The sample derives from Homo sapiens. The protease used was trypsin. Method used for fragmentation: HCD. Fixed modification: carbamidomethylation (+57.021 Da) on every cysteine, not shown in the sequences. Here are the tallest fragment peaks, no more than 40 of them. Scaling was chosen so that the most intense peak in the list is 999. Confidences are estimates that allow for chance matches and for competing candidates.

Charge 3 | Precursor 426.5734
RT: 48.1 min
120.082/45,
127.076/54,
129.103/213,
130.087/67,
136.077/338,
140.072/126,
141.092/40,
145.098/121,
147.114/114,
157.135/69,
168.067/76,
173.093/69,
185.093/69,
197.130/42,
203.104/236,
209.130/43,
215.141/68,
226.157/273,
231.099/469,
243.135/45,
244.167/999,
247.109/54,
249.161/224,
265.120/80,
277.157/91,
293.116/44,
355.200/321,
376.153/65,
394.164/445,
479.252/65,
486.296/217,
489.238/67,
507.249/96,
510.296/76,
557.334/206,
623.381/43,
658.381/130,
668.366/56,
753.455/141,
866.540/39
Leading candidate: TEYLLTALEPK - confident, 99%
PTMs: none | Theoretical neutral mass: 1276.6915 Da | Share of listed intensity explained: 88% | Protein: Leucine-rich repeat transmembrane protein FLRT1 (FLRT1, Q9NZU1) | Position in protein: 490-500 | Species: Homo sapiens | Stretches of unproven order: T1-E2, L8-E9
Assignments: 129.103 is y1-H2O; 130.087 is y1-NH3; 136.077 is Y immonium; 145.098 is internal TA-CO; 147.114 is y1; 173.093 is internal TA; 197.130 is internal LT-H2O; 203.104 is a2; 215.141 is internal LT; 226.157 is y2-H2O; 231.099 is b2; 243.135 is internal LE; 244.167 is y2; 249.161 is internal YL-CO; 265.120 is internal EY-CO; 277.157 is internal YL; 293.116 is internal EY; 355.200 is y3-H2O; 376.153 is b3-H2O; 394.164 is b3; 479.252 is a4; 486.296 is y4; 489.238 is b4-H2O; 507.249 is b4; 557.334 is y5; 658.381 is y6; 753.455 is y7-H2O; 866.540 is y8-H2O